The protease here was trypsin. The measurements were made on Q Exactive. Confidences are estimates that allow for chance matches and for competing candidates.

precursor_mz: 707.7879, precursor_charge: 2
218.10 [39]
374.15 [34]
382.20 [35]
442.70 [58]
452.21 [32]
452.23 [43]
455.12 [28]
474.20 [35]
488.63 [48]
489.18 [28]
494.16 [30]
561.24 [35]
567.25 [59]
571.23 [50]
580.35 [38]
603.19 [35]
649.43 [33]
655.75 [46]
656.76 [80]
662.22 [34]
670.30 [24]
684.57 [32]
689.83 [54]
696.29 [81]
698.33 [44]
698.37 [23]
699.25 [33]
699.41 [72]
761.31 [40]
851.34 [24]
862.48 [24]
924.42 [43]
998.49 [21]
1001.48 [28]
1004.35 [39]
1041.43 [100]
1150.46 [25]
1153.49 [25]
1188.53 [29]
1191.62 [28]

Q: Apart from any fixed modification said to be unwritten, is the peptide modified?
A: No.

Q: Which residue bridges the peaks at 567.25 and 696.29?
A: Delta = 129.04; match: glutamate (E) (residue mass 129.04).

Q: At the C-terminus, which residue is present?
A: The residue is asparagine (N).

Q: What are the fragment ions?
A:
452.23: y3
567.25: y4
696.29: y5
1041.43: y8
374.15: b3
489.18: b4
603.19: b5-NH3
218.10: a2
474.20: internal-QDMV

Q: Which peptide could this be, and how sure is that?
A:
1) NMQDMVEDYRN: 99%

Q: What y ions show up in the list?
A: y3, y4, y5 and y8.

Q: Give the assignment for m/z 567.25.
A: m/z 567.25 is identified as y4, representing the last 4 residues (DYRN), charge 1+.